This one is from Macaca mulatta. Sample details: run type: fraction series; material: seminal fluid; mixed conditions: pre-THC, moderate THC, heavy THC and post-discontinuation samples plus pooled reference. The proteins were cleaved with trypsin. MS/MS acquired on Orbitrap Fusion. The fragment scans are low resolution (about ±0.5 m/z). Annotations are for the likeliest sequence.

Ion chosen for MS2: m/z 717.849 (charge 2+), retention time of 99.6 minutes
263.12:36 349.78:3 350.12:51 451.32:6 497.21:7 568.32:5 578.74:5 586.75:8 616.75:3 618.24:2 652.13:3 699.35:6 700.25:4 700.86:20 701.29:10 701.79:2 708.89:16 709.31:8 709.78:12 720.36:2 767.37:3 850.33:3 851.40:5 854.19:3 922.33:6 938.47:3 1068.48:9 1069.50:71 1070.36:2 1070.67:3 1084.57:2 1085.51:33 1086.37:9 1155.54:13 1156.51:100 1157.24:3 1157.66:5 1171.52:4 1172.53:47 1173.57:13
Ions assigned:
mz,ion
263.12,y2
350.12,y3
497.21,y4
568.32,y5
708.89,parent-H2O(2+)
720.36,b4
850.33,b5-NH3
938.47,b6
1068.48,b7-NH3
1085.51,b7
1086.37,b7 isotope
1155.54,b8-NH3
1172.53,b8
1173.57,b8 isotope
Call: (+304.21)-AETNM(+15.99)AFSPF (very high)
Molecular formula: C58[13C]7H96N12[15N]2O20S; Explained intensity: 45%; Bond coverage: 5 of 9; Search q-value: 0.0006; Specificity: one end was not made by the enzyme; Residues the ladder does not order: A1-N4, P9-F10